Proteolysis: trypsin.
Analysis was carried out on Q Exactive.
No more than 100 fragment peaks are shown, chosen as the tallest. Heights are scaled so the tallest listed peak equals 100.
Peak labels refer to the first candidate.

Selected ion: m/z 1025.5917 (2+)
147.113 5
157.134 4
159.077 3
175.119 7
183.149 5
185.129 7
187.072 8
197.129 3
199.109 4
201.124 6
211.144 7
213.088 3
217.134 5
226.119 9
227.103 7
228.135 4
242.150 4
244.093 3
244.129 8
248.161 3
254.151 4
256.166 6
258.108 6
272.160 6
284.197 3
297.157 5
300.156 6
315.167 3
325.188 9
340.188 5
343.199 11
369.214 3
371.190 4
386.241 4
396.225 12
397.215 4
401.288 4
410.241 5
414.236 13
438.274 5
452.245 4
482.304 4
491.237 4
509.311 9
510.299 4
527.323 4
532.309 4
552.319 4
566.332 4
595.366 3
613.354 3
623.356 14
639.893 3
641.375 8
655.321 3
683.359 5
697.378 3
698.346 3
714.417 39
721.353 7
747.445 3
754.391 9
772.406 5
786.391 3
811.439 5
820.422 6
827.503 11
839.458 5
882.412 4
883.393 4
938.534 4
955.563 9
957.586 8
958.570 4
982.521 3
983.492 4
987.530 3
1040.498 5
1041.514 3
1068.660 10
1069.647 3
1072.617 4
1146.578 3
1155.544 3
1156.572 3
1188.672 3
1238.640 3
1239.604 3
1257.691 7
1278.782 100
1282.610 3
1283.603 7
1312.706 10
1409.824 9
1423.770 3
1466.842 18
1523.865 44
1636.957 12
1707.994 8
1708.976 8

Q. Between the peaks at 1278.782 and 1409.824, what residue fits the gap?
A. The two peaks differ by 131.042; this matches methionine (M), residue mass 131.040.

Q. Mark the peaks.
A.
* 175.119 = y1+
* 401.288 = y3+
* 714.417 = y6+
* 827.503 = y7+
* 955.563 = y8+
* 1068.660 = y9+
* 1278.782 = y11+
* 639.893 = y11++
* 1409.824 = y12+
* 1466.842 = y13+
* 1523.865 = y14+
* 1636.957 = y15+
* 1707.994 = y16+
* 244.129 = b3+
* 343.199 = b4+
* 414.236 = b5+
* 527.323 = b6+
* 772.406 = b9+
* 938.534 = y8-NH3+
* 226.119 = b3-H2O+
* 325.188 = b4-H2O+
* 396.225 = b5-H2O+
* 509.311 = b6-H2O+
* 566.332 = b7-H2O+
* 623.356 = b8-H2O+
* 754.391 = b9-H2O+
* 386.241 = a5+
* 157.134 = internal AL-CO
* 183.149 = internal PI-CO
* 185.129 = internal AL
* 201.124 = internal TV
* 211.144 = internal PI
* 228.135 = internal LGG
* 242.150 = internal LQ
* 254.151 = internal ATV-H2O
* 272.160 = internal ATV
* 284.197 = internal VAL
* 1069.647 = y9+ 13C
* 1708.976 = y16+ 13C

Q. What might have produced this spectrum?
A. AATVALGGMPILQIPSELLR, probability 99%
Likely also present: DAIPELGLLTDVALDPFTTHGQDGIIDQDGYVMNDITK [z=4] - y1+ 147.113, b2+ 187.072, y2+ 248.161, b3+ 300.156, b4+ 397.215, y6+ 721.353, y7+ 820.422, y8+ 983.492, y9+ 1040.498, y10+ 1155.544, y11+ 1283.603